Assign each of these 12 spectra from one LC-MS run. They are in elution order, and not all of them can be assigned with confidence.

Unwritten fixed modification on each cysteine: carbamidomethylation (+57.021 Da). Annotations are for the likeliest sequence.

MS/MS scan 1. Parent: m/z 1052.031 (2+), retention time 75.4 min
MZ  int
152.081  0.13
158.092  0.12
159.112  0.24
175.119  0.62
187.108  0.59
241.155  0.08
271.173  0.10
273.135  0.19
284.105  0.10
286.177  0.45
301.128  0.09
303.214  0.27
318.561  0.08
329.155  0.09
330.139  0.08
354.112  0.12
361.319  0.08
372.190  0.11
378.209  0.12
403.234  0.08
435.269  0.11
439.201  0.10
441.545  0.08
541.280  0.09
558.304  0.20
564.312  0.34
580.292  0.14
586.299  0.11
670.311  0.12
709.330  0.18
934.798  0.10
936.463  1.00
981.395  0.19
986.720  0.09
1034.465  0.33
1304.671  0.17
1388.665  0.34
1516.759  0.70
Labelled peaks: {"303.21": "y2 +RK", "1304.67": "y12", "1516.76": "y14 +PD", "187.11": "b2 +SV", "286.18": "b3 +V", "586.30": "b5 +YH", "558.30": "y5-H2O", "159.11": "a2"}
Best hit: SVVYHPDESQLVTAGTDRK selected as M+1
Assignment confidence: very likely
Other candidates: none

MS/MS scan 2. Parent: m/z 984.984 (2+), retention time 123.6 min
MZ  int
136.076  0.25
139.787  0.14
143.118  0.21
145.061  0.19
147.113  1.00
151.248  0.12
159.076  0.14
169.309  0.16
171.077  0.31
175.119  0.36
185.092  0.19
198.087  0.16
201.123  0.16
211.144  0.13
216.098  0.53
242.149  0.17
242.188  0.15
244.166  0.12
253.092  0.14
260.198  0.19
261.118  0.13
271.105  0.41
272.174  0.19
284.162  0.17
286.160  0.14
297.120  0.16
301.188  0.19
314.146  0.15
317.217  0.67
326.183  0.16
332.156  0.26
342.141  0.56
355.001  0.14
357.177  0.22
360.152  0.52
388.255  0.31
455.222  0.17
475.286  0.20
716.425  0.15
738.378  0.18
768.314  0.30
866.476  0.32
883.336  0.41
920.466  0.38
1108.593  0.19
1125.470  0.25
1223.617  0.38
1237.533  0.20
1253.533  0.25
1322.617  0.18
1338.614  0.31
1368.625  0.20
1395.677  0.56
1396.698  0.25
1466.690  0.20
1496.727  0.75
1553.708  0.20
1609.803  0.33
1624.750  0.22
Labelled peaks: {"147.11": "y1 +K", "260.20": "y2 +L", "317.22": "y3 +G", "388.26": "y4 +A", "475.29": "y5 +S", "716.43": "y7 +LQ", "1108.59": "y11", "1223.62": "y12 +D", "1395.68": "y14 +GD", "1496.73": "y15 +T", "1609.80": "y16 +L", "145.06": "b2 +SG", "360.15": "b5 +SGA", "1125.47": "b12", "1253.53": "b14 +AG", "242.19": "y2-H2O", "271.11": "b4-H2O", "342.14": "b5-H2O", "455.22": "b6-H2O", "332.16": "a5", "159.08": "internal-TG", "198.09": "internal-QS-H2O", "216.10": "internal-QS", "242.15": "internal-LQ"}
Best hit: SGSGALTGDDLEAGLQSAGLK plus a sodium ion in place of a proton (+21.982 Da), site not determined
Assignment confidence: very likely
Other candidates: none

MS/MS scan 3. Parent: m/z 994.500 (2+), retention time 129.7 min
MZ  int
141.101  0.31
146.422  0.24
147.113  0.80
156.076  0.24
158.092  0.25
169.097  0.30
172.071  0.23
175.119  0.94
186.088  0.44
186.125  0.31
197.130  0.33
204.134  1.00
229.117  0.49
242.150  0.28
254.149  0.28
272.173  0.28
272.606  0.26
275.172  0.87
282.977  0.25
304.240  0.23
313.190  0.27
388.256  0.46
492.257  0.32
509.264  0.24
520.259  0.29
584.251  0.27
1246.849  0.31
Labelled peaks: {"147.11": "y1 +K", "204.13": "y2 +G", "275.17": "y3 +A", "388.26": "y4 +L", "229.12": "b2 +VE", "584.25": "b5 +M(+15.99)AH", "186.13": "y2-H2O", "242.15": "internal-LAG"}
Best hit: VEM(+15.99)AHLENFLDGQVLAGK selected as M+1
Assignment confidence: long shot
Other candidates: VEM(+15.99)AHLEN(+0.98)FLDGQVLAGK (long shot); VEM(+15.99)AHLENFLDGQ(+0.98)VLAGK (long shot)

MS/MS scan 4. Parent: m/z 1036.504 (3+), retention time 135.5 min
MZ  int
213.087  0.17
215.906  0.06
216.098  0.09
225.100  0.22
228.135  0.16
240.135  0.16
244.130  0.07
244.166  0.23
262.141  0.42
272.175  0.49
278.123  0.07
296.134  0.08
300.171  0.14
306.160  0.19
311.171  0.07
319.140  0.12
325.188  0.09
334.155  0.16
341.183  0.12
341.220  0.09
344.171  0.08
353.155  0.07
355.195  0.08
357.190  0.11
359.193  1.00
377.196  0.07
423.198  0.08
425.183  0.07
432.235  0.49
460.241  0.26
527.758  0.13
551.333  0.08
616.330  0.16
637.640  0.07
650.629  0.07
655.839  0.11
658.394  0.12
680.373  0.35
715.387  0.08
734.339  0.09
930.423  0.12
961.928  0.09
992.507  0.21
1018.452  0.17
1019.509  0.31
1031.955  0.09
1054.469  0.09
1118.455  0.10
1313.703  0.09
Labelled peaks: {"262.14": "y2 +DK", "359.19": "y3 +P", "460.24": "y4 +T", "616.33": "y6 +GV", "300.17": "b2 +LW", "357.19": "b3 +G", "1018.45": "b18 2+", "244.13": "y2-H2O", "341.18": "y3-H2O", "272.18": "a2", "216.10": "internal-SGA", "228.14": "internal-GVA", "278.12": "internal-AHS-H2O", "296.13": "internal-AHS", "353.16": "internal-AHSG"}
Best hit: LWGYDEGHCYFVGVAHSGAITAVGVTPDK selected as M+1
Assignment confidence: very likely
Other candidates: none

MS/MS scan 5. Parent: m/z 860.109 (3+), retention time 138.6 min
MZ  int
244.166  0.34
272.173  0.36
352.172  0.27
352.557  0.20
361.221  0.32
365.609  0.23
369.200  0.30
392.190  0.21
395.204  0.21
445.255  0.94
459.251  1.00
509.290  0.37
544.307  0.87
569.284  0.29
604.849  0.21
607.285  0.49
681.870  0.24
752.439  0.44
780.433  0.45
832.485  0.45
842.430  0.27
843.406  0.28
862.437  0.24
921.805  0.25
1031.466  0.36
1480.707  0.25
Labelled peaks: {"369.20": "y3 +HGR", "569.28": "y5 +AE", "1031.47": "y9", "780.43": "b7", "459.25": "b8 2+ +H", "544.31": "b10 2+ +VA", "681.87": "b12 2+ +FQ", "352.17": "y3-NH3", "752.44": "a7"}
Best hit: LDRPGQLHVAFQALDAFEAEHGR selected as M+1
Assignment confidence: very likely
Other candidates: none

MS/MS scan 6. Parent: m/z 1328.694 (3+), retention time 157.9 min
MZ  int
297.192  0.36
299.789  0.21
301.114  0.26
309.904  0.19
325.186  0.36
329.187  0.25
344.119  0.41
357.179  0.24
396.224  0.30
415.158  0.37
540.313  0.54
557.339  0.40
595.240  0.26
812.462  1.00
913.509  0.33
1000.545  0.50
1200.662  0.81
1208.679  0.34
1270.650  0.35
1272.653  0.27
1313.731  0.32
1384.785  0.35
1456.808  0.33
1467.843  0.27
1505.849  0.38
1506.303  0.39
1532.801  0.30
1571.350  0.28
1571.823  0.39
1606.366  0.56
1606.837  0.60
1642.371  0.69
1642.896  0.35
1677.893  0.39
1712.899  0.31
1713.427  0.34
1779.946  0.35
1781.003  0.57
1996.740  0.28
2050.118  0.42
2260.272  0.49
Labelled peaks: {"557.34": "y5", "812.46": "y8 +PAS", "913.51": "y9 +T", "1000.55": "y10 +S", "1200.66": "y12 +SI", "1313.73": "y13 +L", "1384.79": "y14 +A", "1606.37": "y32 2+", "1712.90": "y35 2+ +AAA", "329.19": "b3 +TLN", "540.31": "y5-NH3", "301.11": "internal-NDA", "325.19": "internal-PGGI", "344.12": "internal-NND", "357.18": "internal-STPA", "396.22": "internal-PGGIA", "415.16": "internal-NNDA"}
Best hit: TLNNDAAAAMSQYN(+0.98)TRPLPATPGGIAALSISTPASPLTAR selected as M+2
Assignment confidence: likely
Other candidates: TLNNDAAAAMSQ(+0.98)YNTRPLPATPGGIAALSISTPASPLTAR selected as M+2 (long shot)

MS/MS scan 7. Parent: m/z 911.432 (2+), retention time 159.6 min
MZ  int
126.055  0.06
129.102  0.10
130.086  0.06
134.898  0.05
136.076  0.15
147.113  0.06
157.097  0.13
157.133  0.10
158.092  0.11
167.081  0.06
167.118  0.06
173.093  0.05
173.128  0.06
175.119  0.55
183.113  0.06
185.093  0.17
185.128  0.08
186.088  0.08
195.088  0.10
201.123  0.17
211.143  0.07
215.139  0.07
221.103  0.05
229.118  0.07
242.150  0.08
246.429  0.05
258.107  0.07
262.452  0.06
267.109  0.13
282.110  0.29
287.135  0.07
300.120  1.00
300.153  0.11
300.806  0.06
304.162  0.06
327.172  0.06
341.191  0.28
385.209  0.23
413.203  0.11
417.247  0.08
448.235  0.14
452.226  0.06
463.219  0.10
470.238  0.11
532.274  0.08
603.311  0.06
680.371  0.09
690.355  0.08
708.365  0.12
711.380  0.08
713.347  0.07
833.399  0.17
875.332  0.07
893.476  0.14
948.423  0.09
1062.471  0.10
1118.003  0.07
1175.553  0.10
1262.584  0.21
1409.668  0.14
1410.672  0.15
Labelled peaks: {"175.12": "y1 +R", "304.16": "y2 +E", "417.25": "y3 +L", "603.31": "y5 +GE", "833.40": "y7 +ET", "948.42": "y8 +D", "1062.47": "y9 +N", "1175.55": "y10 +L", "1262.58": "y11 +S", "1409.67": "y12 +F", "185.09": "b2 +PS", "300.12": "b3 +D", "413.20": "b4 +L", "158.09": "y1-NH3", "287.14": "y2-NH3", "167.08": "b2-H2O", "282.11": "b3-H2O", "157.10": "a2", "385.21": "a4", "173.13": "internal-SL-CO", "183.11": "internal-SL-H2O", "201.12": "internal-SL", "229.12": "internal-DL", "463.22": "internal-SDLF", "1410.67": "y12 isotope"}
Best hit: PSDLFSLNDETGELER
Assignment confidence: near certain
Other candidates: none

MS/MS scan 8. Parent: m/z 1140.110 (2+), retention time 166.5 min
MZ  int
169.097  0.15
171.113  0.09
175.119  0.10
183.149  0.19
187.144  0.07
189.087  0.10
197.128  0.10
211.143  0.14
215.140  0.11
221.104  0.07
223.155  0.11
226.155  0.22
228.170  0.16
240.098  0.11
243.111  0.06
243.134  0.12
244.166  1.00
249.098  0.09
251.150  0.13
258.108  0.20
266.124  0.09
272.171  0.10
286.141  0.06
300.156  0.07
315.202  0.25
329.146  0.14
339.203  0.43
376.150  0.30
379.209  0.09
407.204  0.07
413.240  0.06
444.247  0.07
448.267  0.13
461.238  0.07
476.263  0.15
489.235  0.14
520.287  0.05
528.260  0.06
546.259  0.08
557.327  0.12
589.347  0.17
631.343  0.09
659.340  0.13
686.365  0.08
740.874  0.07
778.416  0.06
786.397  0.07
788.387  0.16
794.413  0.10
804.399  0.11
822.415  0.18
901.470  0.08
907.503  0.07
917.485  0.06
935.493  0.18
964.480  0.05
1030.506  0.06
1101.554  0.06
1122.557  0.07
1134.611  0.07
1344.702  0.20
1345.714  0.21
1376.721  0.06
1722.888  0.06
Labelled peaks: {"244.17": "y2 +PK", "315.20": "y3 +A", "444.25": "y4 +E", "557.33": "y5 +L", "686.37": "y6 +E", "1344.70": "y12", "189.09": "b2 +TS", "822.42": "b8", "935.49": "b9 +L", "740.87": "b14 2+", "226.16": "y2-H2O", "258.11": "b3-H2O", "329.15": "b4-H2O", "804.40": "b8-H2O", "917.49": "b9-H2O", "794.41": "a8", "907.50": "a9", "286.14": "internal-DLG", "300.16": "internal-GLE", "339.20": "internal-PLQ", "376.15": "internal-PYD", "379.21": "internal-LQH", "413.24": "internal-LGLE", "476.26": "internal-PLQH", "489.24": "internal-LPYD", "546.26": "internal-PYDLG", "589.35": "internal-PLQHL", "659.34": "internal-PYDLGL", "1345.71": "y12 isotope"}
Best hit: TSSAPLQHLPYDLGLELEAPK
Assignment confidence: very likely
Other candidates: none

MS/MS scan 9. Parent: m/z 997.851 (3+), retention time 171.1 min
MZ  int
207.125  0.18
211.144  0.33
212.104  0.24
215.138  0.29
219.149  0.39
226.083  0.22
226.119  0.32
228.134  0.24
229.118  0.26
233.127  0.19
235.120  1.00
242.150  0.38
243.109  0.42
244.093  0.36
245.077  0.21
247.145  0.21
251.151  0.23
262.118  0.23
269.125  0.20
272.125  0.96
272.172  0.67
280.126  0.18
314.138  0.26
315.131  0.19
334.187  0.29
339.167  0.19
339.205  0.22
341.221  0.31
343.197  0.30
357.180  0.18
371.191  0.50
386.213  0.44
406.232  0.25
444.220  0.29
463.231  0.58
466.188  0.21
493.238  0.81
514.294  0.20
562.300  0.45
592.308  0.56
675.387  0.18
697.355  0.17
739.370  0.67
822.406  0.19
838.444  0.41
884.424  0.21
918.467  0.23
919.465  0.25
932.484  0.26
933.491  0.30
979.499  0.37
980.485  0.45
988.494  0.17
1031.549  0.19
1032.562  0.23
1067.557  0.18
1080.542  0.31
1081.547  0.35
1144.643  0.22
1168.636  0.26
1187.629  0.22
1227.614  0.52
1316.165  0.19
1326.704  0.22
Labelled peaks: {"493.24": "y5", "592.31": "y6 +V", "739.37": "y7 +F", "838.44": "y8 +V", "1080.54": "y10 +NQ", "1227.61": "y11 +F", "1326.70": "y12 +V", "272.13": "b3 +AEA", "371.19": "b4 +V", "932.48": "b9", "1031.55": "b10 +V", "1144.64": "b11 +L", "343.20": "a4", "334.19": "internal-VPH", "341.22": "internal-VLQ", "357.18": "internal-LQD", "463.23": "internal-PHVE", "562.30": "internal-PHVEV", "675.39": "internal-PHVEVL", "933.49": "b9 isotope", "1081.55": "y10 isotope"}
Best hit: AEAVVPHVEVLQDEFVFNQVFVGSSSR selected as M+2
Assignment confidence: very likely
Other candidates: none

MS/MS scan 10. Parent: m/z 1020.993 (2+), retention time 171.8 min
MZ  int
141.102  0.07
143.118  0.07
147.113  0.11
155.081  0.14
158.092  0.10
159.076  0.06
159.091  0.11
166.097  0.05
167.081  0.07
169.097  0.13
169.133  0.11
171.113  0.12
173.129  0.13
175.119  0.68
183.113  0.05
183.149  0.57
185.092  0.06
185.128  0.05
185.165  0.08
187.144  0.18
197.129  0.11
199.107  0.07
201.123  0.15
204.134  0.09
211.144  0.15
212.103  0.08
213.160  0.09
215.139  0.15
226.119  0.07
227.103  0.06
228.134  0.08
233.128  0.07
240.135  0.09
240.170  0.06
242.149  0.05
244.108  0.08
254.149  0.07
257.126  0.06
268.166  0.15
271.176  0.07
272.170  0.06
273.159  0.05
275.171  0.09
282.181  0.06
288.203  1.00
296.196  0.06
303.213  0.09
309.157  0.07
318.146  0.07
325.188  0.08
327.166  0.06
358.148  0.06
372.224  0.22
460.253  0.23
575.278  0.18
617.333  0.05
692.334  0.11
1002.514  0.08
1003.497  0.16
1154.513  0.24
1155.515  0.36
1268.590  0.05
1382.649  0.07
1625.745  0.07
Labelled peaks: {"175.12": "y1 +R", "288.20": "y2 +L", "460.25": "y4 +GD", "575.28": "y5 +D", "1154.51": "y10", "158.09": "y1-NH3", "271.18": "y2-NH3", "268.17": "internal-GPI", "318.15": "internal-PYG", "325.19": "internal-NIP", "358.15": "internal-GWN", "159.09": "W immonium", "1155.52": "y10 isotope"}
Best hit: FGPIGWNIPYGFDDGDLR selected as M+2
Assignment confidence: toss-up
Other candidates: FGPIGWN(+0.98)IPYGFDDGDLR selected as M+1 (long shot)

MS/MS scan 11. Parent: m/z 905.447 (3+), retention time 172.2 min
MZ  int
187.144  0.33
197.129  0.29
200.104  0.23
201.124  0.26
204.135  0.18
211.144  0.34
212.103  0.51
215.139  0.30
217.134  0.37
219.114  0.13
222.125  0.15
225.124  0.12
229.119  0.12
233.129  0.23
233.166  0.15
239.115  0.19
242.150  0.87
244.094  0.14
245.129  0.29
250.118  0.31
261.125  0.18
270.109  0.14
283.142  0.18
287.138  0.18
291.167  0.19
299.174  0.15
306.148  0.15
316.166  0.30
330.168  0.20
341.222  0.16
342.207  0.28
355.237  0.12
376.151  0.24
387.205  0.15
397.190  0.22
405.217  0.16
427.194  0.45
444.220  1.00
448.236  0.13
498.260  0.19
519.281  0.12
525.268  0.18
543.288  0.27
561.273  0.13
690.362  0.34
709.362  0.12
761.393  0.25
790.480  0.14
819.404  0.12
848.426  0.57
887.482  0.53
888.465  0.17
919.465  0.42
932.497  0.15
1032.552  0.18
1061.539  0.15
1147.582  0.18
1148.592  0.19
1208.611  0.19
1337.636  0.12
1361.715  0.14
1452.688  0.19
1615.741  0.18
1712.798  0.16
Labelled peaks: {"444.22": "y4", "543.29": "y5 +V", "690.36": "y6 +F", "761.39": "y7 +A", "848.43": "y8 +S", "919.47": "y9 +A", "1032.55": "y10 +L", "1147.58": "y11 +D", "1361.72": "y13 +TL", "561.27": "b6", "427.19": "y4-NH3", "525.27": "y5-H2O", "270.11": "internal-PGD", "306.15": "internal-SAF", "316.17": "internal-PFA", "330.17": "internal-TLD", "387.21": "internal-PFAA", "405.22": "internal-SAFV", "1148.59": "y11 isotope"}
Best hit: SSPFAACTASGTTLTLDLASAFVPGDR selected as M+1
Assignment confidence: very likely
Other candidates: none

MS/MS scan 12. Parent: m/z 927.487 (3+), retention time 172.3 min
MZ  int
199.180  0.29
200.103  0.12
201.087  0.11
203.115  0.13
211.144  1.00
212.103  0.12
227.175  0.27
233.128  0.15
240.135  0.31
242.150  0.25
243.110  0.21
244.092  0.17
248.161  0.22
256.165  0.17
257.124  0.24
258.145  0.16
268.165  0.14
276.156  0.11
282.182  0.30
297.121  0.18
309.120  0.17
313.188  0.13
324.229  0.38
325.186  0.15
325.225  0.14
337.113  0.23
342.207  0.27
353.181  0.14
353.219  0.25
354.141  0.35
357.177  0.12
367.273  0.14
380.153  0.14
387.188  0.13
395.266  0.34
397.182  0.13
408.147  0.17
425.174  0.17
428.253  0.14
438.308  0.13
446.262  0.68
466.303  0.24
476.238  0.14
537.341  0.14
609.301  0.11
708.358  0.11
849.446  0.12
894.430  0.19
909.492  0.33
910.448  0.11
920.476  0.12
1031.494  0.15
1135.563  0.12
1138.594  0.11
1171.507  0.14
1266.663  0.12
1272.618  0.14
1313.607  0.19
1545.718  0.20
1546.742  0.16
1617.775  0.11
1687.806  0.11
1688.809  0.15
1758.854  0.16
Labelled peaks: {"248.16": "y2 +TK", "446.26": "y4 +PT", "708.36": "y6 +FD", "894.43": "y7 +W", "1031.49": "y8 +H", "1545.72": "y13", "1687.81": "y15 +AA", "1758.85": "y16 +A", "428.25": "y4-H2O", "297.12": "b3-NH3", "354.14": "b4-NH3", "425.17": "b5-NH3", "609.30": "b7-NH3", "200.10": "internal-AAG", "240.14": "internal-AAP", "242.15": "internal-GAL", "256.17": "internal-ALA", "257.12": "internal-QGA", "282.18": "internal-APL", "313.19": "internal-GALA", "324.23": "internal-PLI", "353.22": "internal-LAAP", "357.18": "internal-QDL", "395.27": "internal-APLI", "466.30": "internal-PLIAA", "537.34": "internal-PLIAAA", "1688.81": "y15 isotope"}
Best hit: ANQGALAAPLIAAAGQDLTHWFDPTTK selected as M+2
Assignment confidence: likely
Other candidates: AN(+0.98)QGALAAPLIAAAGQDLTHWFDPTTK selected as M+1 (long shot)

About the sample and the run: The biological source of the sample is Chlamydomonas reinhardtii. Conditions of this sample: strain: M32; genotype: wild type; material: isolated cilia. Enzyme used for proteolysis: trypsin. MS2 spectra: HCD, acquired on Q Exactive HF.